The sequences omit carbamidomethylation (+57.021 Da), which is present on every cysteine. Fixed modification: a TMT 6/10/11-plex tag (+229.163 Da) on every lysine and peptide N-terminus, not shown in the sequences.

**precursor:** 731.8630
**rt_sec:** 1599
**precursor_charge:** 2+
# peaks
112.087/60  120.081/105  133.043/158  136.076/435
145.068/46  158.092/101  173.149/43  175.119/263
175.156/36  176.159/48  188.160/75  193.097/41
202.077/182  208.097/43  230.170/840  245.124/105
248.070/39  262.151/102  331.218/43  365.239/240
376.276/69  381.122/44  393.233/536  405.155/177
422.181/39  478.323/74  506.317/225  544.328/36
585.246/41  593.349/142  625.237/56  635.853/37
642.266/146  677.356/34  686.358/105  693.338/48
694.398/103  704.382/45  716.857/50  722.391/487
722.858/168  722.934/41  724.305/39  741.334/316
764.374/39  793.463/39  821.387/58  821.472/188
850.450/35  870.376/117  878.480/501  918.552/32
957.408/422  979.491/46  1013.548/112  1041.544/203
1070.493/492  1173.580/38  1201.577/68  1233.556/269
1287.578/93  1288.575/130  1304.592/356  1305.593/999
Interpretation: YLSEVGYCSR
Probability: 99%
Modifications: only the fixed ones | Molecular formula: C61[13C]4H100N15[15N]O20S | Theoretical neutral mass: 1461.7125 Da | Error: -0.7 ppm | Bonds covered: 9 of 9
Explained peaks: 175.119 y(1); 262.151 y(2); 422.181 y(3); 585.246 y(4); 642.266 y(5); 741.334 y(6); 870.376 y(7); 957.408 y(8); 1070.493 y(9); 393.233 b(1); 506.317 b(2); 593.349 b(3); 722.391 b(4); 878.480 b(6); 1041.544 b(7); 1201.577 b(8); 158.092 y(1)-NH3; 245.124 y(2)-NH3; 405.155 y(3)-NH3; 625.237 y(5)-NH3; 724.305 y(6)-NH3; 704.382 b(4)-H2O; 365.239 a(1); 478.323 a(2); 694.398 a(4); 1013.548 a(7); 1173.580 a(8); 722.858 prec-H2O^2+; 248.070 internal CS; 381.122 internal GYC; 112.087 immonium R-NH3; 133.043 immonium C(cam); 136.076 immonium Y; 230.170 intact tag

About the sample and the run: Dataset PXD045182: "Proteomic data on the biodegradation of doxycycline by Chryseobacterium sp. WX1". Sample species: Chryseobacterium sp. P567. Protein cleavage by trypsin. Fragment spectra were generated by HCD and measured on Orbitrap Exploris 480.